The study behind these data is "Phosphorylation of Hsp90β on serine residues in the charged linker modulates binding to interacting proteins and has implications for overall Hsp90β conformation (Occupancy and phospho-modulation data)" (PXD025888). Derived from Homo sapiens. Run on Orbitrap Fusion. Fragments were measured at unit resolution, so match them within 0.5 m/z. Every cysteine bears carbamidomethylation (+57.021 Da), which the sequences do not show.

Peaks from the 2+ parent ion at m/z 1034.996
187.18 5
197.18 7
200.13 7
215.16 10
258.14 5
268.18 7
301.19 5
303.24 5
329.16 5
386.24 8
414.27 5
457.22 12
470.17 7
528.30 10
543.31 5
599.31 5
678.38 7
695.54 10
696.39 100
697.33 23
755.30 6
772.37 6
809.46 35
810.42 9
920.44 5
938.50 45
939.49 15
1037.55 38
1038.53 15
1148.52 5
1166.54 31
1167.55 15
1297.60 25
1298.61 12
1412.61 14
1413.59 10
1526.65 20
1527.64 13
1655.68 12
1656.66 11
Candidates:
#1 ITAQENDMEVELPAAANSR(+10), secure, 99%
Modifications: a heavy SILAC label on R19 | Formula: C78[13C]6H139N21[15N]4O33S | Calculated monoisotopic mass: 2067.9771 Da | Intensity explained: 93%
What each peak is: 696.39 = y7, 938.50 = y9, 1037.55 = y10, 809.46 = y8, 1166.54 = y11, 1297.60 = y12, 697.33 = y7 iso1, 1526.65 = y14, 939.49 = y9 iso1, 1038.53 = y10 iso1, 1167.55 = y11 iso1, 1412.61 = y13, 1527.64 = y14 iso1, 1298.61 = y12 iso1, 1655.68 = y15, 457.22 = y4, 1656.66 = y15 iso1, 528.30 = y5, 215.16 = b2, 1413.59 = y13 iso1, 810.42 = y8 iso1, 386.24 = y3 or a4, 678.38 = y7-H2O, 197.18 = b2-H2O, 268.18 = b3-H2O, 772.37 = b7, 755.30 = b7-NH3, 1148.52 = y11-H2O, 187.18 = a2, 414.27 = b4, 258.14 = a3, 543.31 = b5, 599.31 = y6, 920.44 = y9-H2O